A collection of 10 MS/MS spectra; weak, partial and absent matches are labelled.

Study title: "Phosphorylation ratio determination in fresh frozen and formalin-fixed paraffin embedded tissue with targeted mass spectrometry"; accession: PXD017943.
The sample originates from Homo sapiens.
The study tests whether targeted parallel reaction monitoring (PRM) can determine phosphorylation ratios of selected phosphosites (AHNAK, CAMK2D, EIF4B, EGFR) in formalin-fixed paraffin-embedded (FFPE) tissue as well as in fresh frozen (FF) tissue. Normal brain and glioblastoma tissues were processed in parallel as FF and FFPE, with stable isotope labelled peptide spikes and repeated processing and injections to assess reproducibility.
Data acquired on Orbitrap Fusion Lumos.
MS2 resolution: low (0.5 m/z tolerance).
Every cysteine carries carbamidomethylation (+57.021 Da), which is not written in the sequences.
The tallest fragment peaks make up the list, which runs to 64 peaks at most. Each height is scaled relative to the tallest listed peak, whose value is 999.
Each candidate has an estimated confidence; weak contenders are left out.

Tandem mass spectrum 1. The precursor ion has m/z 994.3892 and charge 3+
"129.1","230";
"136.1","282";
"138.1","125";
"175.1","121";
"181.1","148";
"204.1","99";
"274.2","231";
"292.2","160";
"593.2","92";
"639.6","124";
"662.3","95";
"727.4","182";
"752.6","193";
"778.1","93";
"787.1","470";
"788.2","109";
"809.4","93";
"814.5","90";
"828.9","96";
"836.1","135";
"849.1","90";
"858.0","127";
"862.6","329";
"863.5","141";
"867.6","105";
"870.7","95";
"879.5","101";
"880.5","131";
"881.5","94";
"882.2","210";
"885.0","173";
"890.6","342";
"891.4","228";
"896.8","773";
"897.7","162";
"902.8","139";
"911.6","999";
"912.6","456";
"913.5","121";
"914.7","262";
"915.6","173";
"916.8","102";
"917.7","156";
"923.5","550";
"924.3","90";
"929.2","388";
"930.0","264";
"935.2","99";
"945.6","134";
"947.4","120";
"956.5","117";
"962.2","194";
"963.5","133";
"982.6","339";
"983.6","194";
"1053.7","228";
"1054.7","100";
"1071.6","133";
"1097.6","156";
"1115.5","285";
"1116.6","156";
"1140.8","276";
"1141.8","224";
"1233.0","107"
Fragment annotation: -
Peptide matches: not identified

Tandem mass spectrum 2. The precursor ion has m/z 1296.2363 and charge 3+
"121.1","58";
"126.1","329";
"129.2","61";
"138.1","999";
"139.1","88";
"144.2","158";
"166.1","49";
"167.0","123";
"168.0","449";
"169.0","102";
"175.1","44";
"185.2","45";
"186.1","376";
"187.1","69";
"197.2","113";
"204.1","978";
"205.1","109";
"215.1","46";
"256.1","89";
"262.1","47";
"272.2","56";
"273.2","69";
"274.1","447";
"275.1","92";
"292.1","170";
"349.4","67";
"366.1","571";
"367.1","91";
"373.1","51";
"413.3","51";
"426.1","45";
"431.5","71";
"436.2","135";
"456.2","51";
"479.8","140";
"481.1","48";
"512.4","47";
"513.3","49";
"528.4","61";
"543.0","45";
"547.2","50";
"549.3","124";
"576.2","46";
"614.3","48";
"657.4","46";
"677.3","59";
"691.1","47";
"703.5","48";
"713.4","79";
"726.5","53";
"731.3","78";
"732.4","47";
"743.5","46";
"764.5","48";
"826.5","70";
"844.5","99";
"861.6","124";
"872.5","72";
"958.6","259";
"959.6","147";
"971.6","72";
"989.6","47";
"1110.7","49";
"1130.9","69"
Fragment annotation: -
Peptide matches: unknown

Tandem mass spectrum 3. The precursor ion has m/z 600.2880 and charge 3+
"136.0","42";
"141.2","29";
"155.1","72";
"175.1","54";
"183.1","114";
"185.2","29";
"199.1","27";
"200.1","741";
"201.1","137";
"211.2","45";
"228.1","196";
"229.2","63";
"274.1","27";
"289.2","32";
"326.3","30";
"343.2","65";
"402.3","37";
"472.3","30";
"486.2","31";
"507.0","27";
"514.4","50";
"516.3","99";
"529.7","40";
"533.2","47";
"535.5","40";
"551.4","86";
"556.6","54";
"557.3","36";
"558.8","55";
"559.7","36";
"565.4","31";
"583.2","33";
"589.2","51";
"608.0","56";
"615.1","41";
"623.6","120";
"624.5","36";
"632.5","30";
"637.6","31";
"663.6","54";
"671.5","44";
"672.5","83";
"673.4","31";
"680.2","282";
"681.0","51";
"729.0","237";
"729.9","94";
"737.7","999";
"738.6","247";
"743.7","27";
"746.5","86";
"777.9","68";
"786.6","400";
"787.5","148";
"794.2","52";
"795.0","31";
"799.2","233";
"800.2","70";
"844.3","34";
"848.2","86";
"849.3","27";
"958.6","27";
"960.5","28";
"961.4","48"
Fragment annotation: 175.1: y1 +R | 289.2: y2 +N | 402.3: y3 +L | 516.3: y4 +N | 961.4: y7 +TYT(+79.97) | 608.0: y9^2 +RP | 672.5: y10^2 +E | 729.0: y11^2 +I | 786.6: y12^2 +D | 228.1: b2 +NL | 343.2: b3 +D | 960.5: y8-98 | 558.8: y9-98^2 | 623.6: y10-98^2 | 737.7: y12-98^2 | 200.1: a2 | 680.2: y5-17 or y11-98^2 | 136.0: immonium Y
Peptide matches:
1. NLDIERPTYT(+79.97)NLNR | 0.65
2. NLDIERPT(+79.97)YTNLNR | 0.35
The fragments leave the site open.

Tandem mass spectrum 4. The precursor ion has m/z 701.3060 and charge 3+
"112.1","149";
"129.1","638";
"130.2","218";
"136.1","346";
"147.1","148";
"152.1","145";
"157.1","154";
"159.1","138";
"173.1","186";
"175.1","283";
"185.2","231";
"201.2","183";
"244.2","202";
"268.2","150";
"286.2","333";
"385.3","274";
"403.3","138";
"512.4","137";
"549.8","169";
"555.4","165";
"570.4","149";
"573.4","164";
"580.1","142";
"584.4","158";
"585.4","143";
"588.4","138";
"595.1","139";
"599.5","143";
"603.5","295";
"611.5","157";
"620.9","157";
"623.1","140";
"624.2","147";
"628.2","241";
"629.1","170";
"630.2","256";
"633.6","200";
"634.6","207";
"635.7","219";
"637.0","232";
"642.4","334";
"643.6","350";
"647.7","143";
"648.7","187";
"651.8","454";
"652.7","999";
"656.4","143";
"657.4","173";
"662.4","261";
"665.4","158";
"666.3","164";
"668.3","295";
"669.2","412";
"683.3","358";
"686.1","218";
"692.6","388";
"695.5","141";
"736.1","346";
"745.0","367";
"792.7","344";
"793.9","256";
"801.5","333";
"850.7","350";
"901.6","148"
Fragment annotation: 573.4: y5 | 570.4: y10^2 | 642.4: y12^2 +SG | 686.1: y13^2 +S | 850.7: y16^2 +LSE | 403.3: b4 | 157.1: y1-18 | 637.0: y13-98^2 | 745.0: y15-98^2 | 901.6: y18-98^2 | 185.2: b2-18 | 286.2: b3-18 | 385.3: b4-18 | 175.1: y1 or a2 | 801.5: y16-98^2 or b8-18 | 695.5: prec-18^3
Peptide matches:
1. TTTVLSESSGPSNTS(+79.97)HSSSR | 0.35
2. TTTVLSESSGPSNTSHS(+79.97)SSR | 0.15
3. TTTVLSESSGPSNT(+79.97)SHSSSR | 0.15
4. TTTVLSESSGPSNTSHSSS(+79.97)R | 0.10
The fragments leave the site open.

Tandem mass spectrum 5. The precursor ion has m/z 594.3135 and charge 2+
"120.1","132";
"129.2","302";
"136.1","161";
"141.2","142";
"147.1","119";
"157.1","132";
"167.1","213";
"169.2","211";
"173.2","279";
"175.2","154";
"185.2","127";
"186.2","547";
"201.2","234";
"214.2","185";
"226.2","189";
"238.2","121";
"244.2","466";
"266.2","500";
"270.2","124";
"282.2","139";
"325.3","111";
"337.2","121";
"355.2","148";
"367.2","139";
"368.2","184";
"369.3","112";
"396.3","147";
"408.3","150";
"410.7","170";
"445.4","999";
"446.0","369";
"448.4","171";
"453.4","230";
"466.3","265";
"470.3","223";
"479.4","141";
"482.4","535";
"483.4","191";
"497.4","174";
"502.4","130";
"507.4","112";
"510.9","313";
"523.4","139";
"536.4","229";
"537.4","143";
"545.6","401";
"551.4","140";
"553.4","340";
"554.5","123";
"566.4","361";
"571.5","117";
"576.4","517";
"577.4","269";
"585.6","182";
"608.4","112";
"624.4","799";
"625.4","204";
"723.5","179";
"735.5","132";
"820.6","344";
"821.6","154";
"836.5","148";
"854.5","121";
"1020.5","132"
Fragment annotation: 175.2: y1 +R | 482.4: y4 +PPL | 553.4: y5 +A | 624.4: y6 +A | 723.5: y7 +V | 820.6: y8 +P | 201.2: b2 +SL | 368.2: b3 +S(+79.97) | 157.1: y1-18 | 536.4: y5-17 | 445.4: y9-98^2 | 367.2: b4-98 | 466.3: b5-98 | 608.4: b7-98 | 173.2: a2 | 270.2: b3-98 or y2-18 | 545.6: prec-98^2 | 585.6: prec-18^2 | 483.4: y4 M+1 | 554.5: y5 M+1 | 625.4: y6 M+1 | 821.6: y8 M+1
Peptide matches:
1. SLS(+79.97)PVAAPPLR | 0.95
Species: Homo sapiens

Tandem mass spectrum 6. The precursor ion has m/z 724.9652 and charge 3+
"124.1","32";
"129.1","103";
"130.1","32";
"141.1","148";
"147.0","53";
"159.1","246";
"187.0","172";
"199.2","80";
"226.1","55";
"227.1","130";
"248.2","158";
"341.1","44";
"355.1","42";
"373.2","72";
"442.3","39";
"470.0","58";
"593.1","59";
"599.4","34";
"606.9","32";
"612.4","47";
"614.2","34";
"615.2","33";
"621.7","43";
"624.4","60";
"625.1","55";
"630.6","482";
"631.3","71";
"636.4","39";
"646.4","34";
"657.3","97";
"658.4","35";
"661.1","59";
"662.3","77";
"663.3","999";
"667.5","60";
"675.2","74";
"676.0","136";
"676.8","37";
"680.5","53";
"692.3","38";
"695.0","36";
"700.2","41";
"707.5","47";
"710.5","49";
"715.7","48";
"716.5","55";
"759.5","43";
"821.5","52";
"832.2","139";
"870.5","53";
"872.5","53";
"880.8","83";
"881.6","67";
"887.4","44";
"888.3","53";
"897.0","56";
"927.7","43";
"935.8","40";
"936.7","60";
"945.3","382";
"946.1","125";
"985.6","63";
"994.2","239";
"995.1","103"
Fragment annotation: 147.0: y1 +K | 248.2: y2 +T | 888.3: y7 | 695.0: y11^2 | 759.5: y12^2 +E | 880.8: y14^2 +NE | 945.3: y15^2 +E | 994.2: y16^2 +P | 663.3: y16^3 | 187.0: b2 +GE | 707.5: b12^2 | 129.1: y1-18 | 662.3: y6-98 | 710.5: y12-98^2 | 832.2: y14-98^2 | 159.1: a2 | 657.3: y16-18^3 or y16-17^3
Peptide matches:
1. GEPENEEKEENKS(+79.97)SEETK | 0.70
2. GEPENEEKEENKSS(+79.97)EETK | 0.25
The fragments leave the site open.
Species: Homo sapiens

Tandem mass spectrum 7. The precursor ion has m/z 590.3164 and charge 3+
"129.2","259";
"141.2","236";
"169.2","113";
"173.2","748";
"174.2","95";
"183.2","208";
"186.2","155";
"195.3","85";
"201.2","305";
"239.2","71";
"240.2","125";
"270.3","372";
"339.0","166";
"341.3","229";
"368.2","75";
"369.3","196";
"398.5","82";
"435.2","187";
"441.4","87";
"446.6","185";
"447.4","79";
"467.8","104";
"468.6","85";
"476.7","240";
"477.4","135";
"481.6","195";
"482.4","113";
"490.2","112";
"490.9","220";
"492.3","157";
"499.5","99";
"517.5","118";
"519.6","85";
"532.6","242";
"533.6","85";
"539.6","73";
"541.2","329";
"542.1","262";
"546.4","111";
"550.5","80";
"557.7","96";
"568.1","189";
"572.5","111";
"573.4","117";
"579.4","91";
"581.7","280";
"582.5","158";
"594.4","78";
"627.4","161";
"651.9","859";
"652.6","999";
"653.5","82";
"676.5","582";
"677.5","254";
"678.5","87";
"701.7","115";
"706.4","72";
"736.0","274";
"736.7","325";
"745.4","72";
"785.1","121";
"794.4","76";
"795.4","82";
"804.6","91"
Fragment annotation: 579.4: y5 | 676.5: y6 +P | 339.0: y6^2 | 804.6: y7 +K | 532.6: y10^2 +STA | 568.1: y11^2 +A | 651.9: y13^2 +PA | 701.7: y14^2 +V | 785.1: y15^2 +S(+79.97) | 201.2: b2 +SL | 706.4: b7 | 594.4: y12-18^2 | 183.2: b2-18 | 270.3: b3-98 | 369.3: b4-98 | 173.2: a2 | 557.7: prec-98^3 | 677.5: y6 M+1
Peptide matches:
1. SLS(+79.97)VPAASTAKPPPLPR | 0.90
2. S(+79.97)LSVPAASTAKPPPLPR | 0.05
The fragments leave the site open.
Species: Homo sapiens

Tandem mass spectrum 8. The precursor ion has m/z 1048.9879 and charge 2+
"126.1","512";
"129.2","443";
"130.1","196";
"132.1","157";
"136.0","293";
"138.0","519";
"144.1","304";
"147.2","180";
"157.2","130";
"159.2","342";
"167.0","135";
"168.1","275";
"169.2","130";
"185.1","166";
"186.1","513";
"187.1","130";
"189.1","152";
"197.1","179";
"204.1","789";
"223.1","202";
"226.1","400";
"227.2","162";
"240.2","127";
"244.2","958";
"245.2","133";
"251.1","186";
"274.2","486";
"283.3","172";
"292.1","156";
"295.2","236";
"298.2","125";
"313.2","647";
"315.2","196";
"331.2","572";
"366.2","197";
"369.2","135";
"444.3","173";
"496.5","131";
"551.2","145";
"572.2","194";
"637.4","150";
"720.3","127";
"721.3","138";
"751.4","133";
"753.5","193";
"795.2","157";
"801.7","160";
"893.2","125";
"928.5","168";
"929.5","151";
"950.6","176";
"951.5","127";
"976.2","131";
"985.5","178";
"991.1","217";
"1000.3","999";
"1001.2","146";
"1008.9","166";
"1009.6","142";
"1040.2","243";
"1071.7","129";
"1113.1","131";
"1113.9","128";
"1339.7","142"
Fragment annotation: 147.2: y1 +K | 331.2: y3 +SP | 444.3: y4 +I | 572.2: y5 +Q | 928.5: y8 +VAW | 637.4: b5 | 795.2: b7 +TG | 1339.7: b13 | 313.2: b3-98 | 720.3: b6-18 | 721.3: b6-17 | 129.2: a1 | 226.1: b2-18 or y2-18 | 244.2: y2 or b2 | 1000.3: prec-98^2 | 1040.2: prec-18^2 | 159.2: immonium W
Peptide matches:
1. RSS(+79.97)PETGTTGDVAWQISPK | 0.85
2. RS(+79.97)SPETGTTGDVAWQISPK | 0.15
The fragments leave the site open.
Species: Homo sapiens

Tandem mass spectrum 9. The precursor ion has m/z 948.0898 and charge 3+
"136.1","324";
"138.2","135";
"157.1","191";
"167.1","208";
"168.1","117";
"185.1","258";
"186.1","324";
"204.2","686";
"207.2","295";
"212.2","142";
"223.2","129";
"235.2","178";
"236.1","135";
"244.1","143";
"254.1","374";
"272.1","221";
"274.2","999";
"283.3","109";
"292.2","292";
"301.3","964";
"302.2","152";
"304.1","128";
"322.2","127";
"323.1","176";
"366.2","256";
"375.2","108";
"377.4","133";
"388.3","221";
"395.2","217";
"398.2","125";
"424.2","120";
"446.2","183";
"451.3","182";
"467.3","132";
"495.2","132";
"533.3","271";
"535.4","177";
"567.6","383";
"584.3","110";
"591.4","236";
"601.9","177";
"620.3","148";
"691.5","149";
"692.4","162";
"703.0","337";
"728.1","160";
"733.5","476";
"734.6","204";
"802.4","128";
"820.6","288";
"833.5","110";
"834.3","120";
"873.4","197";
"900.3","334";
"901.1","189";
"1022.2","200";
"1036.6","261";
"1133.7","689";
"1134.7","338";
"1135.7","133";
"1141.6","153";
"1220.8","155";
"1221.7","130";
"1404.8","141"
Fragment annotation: 204.2: y2 +GK | 301.3: y3 +P | 388.3: y4 +S | 535.4: y5 +F | 733.5: y7 +PT | 820.6: y8 +S | 1036.6: y10 +SE | 1133.7: y11 +P | 567.6: y11^2 | 1220.8: y12 +S | 1404.8: y14 +PS | 703.0: y14^2 | 235.2: b2 +AY | 322.2: b3 +S | 186.1: y2-18 | 283.3: y3-18 | 467.3: b4-18 | 207.2: a2 | 136.1: immonium Y | 734.6: y7 M+1 | 1134.7: y11 M+1 | 1221.7: y12 M+1
Peptide matches:
1. AYSYFASSSPPLS(+79.97)PSSPSESPTFSPGK | 0.45
2. AYSYFASSS(+79.97)PPLSPSSPSESPTFSPGK | 0.25
3. AYSYFASSSPPLSPSS(+79.97)PSESPTFSPGK | 0.10
4. AYSYFAS(+79.97)SSPPLSPSSPSESPTFSPGK | 0.05
The fragments leave the site open.
Species: Homo sapiens

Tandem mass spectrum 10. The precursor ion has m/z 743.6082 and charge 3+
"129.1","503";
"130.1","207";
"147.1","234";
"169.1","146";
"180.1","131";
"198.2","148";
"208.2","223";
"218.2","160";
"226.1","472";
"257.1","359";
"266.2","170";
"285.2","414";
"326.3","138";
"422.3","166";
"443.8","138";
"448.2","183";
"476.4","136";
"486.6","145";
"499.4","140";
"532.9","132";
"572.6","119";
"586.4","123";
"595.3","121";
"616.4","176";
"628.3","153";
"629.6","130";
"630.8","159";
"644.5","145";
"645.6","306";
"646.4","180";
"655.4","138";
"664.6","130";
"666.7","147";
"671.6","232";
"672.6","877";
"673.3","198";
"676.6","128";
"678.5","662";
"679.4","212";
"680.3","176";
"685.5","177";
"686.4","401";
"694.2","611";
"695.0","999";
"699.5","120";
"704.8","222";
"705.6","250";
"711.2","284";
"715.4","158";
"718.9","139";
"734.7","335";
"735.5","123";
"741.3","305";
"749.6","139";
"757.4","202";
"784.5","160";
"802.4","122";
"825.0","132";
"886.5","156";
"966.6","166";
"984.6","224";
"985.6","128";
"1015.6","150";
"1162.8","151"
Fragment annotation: 147.1: y1 +K | 499.4: y4 +SHK | 628.3: y5 +E | 757.4: y6 +E | 886.5: y7 +E | 443.8: y7^2 | 1015.6: y8 +E | 616.4: y10^2 +SE | 285.2: b2 +HF | 448.2: b3 +Y | 672.6: b10^2 | 695.0: b16^3 | 129.1: y1-18 | 715.4: y12-98^2 | 257.1: a2 | 711.2: prec-98^3
Peptide matches:
1. HFYS(+79.97)SS(+79.97)ESEEEEESHKK | 0.30
2. HFYSS(+79.97)S(+79.97)ESEEEEESHKK | 0.25
3. HFYS(+79.97)S(+79.97)SESEEEEESHKK | 0.20
4. HFYS(+79.97)SSES(+79.97)EEEEESHKK | 0.10
The fragments leave the site open.
Species: Homo sapiens